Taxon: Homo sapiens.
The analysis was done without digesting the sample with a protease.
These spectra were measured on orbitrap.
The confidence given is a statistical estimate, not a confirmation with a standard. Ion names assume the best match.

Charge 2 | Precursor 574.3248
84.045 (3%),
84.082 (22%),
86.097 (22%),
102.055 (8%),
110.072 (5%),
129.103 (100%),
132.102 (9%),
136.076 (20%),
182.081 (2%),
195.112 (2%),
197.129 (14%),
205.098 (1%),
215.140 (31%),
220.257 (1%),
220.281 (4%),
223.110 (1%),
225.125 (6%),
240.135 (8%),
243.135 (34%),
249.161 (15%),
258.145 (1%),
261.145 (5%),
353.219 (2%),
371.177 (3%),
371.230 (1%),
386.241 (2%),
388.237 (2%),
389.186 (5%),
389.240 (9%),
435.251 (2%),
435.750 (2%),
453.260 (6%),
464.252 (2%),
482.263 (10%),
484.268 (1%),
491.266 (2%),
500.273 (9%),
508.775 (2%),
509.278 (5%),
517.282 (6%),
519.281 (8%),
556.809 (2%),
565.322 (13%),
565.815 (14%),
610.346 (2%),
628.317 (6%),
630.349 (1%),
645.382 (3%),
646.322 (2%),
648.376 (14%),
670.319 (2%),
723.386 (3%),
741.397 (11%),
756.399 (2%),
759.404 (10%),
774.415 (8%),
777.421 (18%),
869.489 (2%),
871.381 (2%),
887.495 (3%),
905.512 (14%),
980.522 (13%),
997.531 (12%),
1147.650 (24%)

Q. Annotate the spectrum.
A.
y1	132.102
y2	261.145
y3	389.240
y5	648.376
y6	777.421
y7	905.512
y7(2+)	453.260
b2	243.135
b3	371.230
b4	500.273
b6	759.404
b7	887.495
b8(2+)	508.775
b2-H2O	225.125
b3-H2O	353.219
b4-H2O	482.263
b6-H2O	741.397
b7-H2O	869.489
b7-H2O(2+)	435.251
a1	102.055
a2	215.140
parent-H2O(2+)	565.322
parent-NH3(2+)	565.815
int(KE-H2O)	240.135
int(KE)	258.145
int(EKM-H2O)	371.177
int(KEK)	386.241
int(KMK)	388.237
int(EKM)	389.186
int(KEKM)	517.282
immonium E-H2O	84.045
immonium K-NH3	84.082
immonium L/I	86.097

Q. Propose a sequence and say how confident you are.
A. ELKEKMKEL
Posterior probability: 99%
Alternatives: none

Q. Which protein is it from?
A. Centromere-associated protein E (CENPE, Q02224), residues 650 to 658.

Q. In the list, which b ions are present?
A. b2, b3, b4, b6, b7 and b8.